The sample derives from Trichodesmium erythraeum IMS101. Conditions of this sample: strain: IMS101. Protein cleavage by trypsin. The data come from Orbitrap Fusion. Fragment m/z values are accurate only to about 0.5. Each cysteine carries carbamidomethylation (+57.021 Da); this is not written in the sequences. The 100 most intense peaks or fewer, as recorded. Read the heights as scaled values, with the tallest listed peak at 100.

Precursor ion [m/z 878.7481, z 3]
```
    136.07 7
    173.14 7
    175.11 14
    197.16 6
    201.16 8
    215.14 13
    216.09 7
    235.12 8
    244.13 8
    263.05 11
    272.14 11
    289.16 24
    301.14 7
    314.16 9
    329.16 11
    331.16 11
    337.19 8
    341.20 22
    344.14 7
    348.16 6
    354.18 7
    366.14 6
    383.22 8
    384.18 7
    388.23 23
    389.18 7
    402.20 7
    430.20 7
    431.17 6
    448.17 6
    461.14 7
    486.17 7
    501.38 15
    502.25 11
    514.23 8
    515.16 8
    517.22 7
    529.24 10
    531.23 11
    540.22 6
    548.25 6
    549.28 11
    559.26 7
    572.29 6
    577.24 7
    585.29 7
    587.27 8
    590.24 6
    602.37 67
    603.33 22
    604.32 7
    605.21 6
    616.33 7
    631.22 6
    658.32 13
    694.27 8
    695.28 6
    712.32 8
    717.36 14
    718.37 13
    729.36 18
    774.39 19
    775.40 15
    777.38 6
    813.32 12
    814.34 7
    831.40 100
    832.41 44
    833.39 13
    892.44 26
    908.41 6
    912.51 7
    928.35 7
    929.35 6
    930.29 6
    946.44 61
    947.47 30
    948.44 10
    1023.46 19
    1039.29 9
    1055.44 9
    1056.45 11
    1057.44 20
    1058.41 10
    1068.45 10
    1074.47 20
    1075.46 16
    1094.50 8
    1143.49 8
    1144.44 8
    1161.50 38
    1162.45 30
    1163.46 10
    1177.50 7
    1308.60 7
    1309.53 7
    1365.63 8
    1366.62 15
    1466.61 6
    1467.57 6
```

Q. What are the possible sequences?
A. FDGQTYTLELTGFSQDGGDTLVNR
How sure: 0.99

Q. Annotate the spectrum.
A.
m/z 175.11: y1 +R
m/z 289.16: y2 +N
m/z 388.23: y3 +V
m/z 501.38: y4 +L
m/z 602.37: y5 +T
m/z 717.36: y6 +D
m/z 774.39: y7 +G
m/z 831.40: y8 +G
m/z 946.44: y9 +D
m/z 1074.47: y10 +Q
m/z 1161.50: y11 +S
m/z 1365.63: y13 +GF
m/z 1466.61: y14 +T
m/z 263.05: b2 +FD
m/z 448.17: b4 +GQ
m/z 549.28: b5 +T
m/z 712.32: b6 +Y
m/z 813.32: b7 +T
m/z 1055.44: b9 +LE
m/z 272.14: y2-NH3
m/z 585.29: y5-NH3
m/z 928.35: y9-H2O
m/z 1056.45: y10-H2O
m/z 1057.44: y10-NH3
m/z 1143.49: y11-H2O
m/z 1144.44: y11-NH3
m/z 430.20: b4-H2O
m/z 531.23: b5-H2O
m/z 694.27: b6-H2O
m/z 908.41: b8-H2O
m/z 235.12: a2
m/z 136.07: immonium Y
m/z 389.18: y3 isotope
m/z 603.33: y5 isotope
m/z 832.41: y8 isotope
m/z 947.47: y9 isotope
m/z 1058.41: y10-NH3 isotope
m/z 1075.46: y10 isotope
m/z 1162.45: y11 isotope

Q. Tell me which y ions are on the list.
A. y1, y2, y3, y4, y5, y6, y7, y8, y9, y10, y11, y13 and y14.